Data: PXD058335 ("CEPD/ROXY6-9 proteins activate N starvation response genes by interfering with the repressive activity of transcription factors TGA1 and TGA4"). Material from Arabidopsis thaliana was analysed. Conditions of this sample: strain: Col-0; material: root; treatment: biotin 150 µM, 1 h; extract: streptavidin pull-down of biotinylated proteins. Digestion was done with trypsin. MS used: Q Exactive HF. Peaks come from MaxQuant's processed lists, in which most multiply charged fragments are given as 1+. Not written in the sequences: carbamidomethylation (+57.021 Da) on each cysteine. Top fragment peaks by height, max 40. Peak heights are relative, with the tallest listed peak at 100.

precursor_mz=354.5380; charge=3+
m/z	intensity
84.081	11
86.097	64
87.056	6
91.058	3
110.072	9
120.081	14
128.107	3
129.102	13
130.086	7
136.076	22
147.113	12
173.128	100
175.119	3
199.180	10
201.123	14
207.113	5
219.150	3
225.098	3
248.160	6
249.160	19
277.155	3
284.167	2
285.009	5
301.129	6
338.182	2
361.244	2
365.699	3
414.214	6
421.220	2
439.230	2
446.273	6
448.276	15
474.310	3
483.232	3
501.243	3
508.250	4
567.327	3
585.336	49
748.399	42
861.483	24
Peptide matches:
1. SLIYHSITK	99%
Molecular formula: C49H80N12O14
Calculated monoisotopic mass: 1060.5917 Da
Bonds covered: 7 of 8
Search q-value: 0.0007
Observed mass: 1060.592 Da
Peptide ends: one end was not made by the enzyme
Order taken from the database: S1-L2
Ions assigned: 84.08 is imm. K-NH3; 86.10 is imm. L/I; 110.07 is imm. H; 129.10 is y1-H2O; 130.09 is y1-NH3; 136.08 is imm. Y; 147.11 is y1; 173.13 is a2; 201.12 is b2; 225.10 is int HS; 248.16 is y2; 249.16 is int IY-CO; 277.16 is int IY; 284.17 is y5-H2O(2+); 301.13 is int YH; 338.18 is int HSI; 361.24 is y3; 365.70 is y6-H2O(2+); 414.21 is int IYH; 439.23 is int HSIT; 448.28 is y4; 501.24 is int IYHS; 567.33 is y5-H2O; 585.34 is y5; 748.40 is y6; 861.48 is y7